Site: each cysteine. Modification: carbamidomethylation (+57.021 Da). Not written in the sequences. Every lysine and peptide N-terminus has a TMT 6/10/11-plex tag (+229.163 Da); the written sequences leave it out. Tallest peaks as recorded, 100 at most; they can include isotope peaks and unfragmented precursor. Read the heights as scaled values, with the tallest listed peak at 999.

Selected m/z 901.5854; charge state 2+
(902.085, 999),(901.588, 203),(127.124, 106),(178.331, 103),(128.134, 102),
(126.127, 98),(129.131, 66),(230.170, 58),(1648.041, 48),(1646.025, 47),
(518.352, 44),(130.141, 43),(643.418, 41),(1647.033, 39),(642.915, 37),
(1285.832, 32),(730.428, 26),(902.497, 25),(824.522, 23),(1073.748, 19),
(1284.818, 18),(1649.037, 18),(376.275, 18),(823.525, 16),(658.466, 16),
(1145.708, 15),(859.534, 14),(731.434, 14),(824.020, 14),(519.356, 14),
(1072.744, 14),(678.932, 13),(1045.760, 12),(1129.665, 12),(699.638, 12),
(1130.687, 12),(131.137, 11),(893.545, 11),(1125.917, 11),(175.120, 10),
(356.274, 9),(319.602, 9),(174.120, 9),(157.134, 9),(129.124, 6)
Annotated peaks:
m/z 126.127: tag reporter
m/z 127.124: tag reporter
m/z 128.134: tag reporter
m/z 129.131: tag reporter
m/z 130.141: tag reporter
m/z 131.137: tag reporter
m/z 230.170: intact tag
m/z 376.275: y1
m/z 518.352: y3
m/z 519.356: y3 iso1
m/z 642.915: b6++
m/z 643.418: b6++ iso1
m/z 658.466: b2
m/z 730.428: y5
m/z 731.434: y5 iso1
m/z 901.588: prec++
m/z 1072.744: b4
m/z 1284.818: b6
Leading candidate: AKGKPDAAK 95%
Modifications: only the fixed ones
Precursor mass error: -1.9 ppm
Protein's organism: Homo sapiens
Measured neutral mass: 1801.156 Da

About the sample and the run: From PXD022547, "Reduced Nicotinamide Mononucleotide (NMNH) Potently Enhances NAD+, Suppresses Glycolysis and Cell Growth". The biological source of the sample is Homo sapiens. Sample details: material: cultured cells. The peptides result from digestion with trypsin. Spectra from Orbitrap Fusion Lumos, fragmentation method HCD.